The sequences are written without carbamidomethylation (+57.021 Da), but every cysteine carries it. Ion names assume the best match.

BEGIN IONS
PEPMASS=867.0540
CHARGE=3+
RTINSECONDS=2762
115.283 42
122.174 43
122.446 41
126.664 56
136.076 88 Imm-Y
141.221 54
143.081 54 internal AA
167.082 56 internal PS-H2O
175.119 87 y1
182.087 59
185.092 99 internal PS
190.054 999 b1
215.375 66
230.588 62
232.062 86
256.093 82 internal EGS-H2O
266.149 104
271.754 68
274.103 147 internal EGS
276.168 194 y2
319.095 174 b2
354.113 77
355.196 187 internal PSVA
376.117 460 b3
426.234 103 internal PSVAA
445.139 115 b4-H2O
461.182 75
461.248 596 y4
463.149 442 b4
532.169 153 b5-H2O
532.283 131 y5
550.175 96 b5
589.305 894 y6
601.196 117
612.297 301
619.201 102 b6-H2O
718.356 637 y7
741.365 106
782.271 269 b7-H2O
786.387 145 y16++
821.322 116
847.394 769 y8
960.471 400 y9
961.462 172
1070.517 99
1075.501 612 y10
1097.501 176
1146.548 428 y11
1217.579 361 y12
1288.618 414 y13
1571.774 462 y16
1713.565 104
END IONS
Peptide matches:
1. [Acetyl]-M[Oxidation]EGSSSYEVPSVAAADLEEGAGQTR - high
Modifications: acetylation on the N-terminus and oxidation on M1; Molecular formula: C106H167N29O45S; Precursor mass error: +0.4 ppm; Neutral mass: 2598.140 Da

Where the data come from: This one is from Homo sapiens. Proteolysis was carried out with trypsin. Method used for fragmentation: HCD.